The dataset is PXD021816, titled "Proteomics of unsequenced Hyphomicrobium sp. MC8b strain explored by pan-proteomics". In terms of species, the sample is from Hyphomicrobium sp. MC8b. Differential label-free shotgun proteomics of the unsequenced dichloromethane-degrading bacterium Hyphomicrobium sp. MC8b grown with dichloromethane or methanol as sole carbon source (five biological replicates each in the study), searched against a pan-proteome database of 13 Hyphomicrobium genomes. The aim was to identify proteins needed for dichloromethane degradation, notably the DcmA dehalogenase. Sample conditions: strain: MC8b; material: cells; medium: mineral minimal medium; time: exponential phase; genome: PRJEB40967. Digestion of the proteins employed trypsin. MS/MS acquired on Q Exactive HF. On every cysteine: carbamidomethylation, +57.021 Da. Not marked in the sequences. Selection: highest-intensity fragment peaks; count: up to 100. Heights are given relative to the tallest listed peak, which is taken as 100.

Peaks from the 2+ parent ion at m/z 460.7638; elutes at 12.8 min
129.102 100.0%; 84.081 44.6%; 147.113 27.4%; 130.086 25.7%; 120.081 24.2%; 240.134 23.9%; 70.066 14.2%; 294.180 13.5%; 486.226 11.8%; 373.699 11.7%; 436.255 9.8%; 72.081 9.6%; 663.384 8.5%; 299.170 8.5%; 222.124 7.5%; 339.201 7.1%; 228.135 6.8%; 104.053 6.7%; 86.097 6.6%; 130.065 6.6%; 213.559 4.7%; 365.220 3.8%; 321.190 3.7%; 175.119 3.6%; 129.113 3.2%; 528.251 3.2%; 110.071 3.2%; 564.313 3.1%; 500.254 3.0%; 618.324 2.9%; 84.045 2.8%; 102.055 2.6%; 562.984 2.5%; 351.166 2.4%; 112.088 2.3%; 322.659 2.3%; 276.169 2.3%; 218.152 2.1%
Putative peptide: EKVQAAFK
Confidence: high
Other contenders: nothing close
Mods: none | Molecular formula: C42H69N11O12 | Error: +0.4 ppm | Share of listed intensity explained: 74% | Bonds covered: 6 of 7 | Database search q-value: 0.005 | Source protein: Succinate--CoA ligase [ADP-forming] subunit beta (sucC, A0A1I7NSH0) | Precursor neutral mass: 919.513 Da
Peak assignments:
- 129.102: y1-H2O+
- 84.081: immonium K-NH3
- 147.113: y1+
- 130.086: y1-NH3+
- 120.081: immonium F
- 240.134: b2-H2O+
- 294.180: y2+
- 436.255: y4+
- 72.081: immonium V
- 663.384: y6+
- 299.170: internal VQA
- 339.201: b3-H2O+
- 365.220: y3+
- 564.313: y5+
- 84.045: immonium E-H2O
- 102.055: a1+
- 276.169: y2-H2O+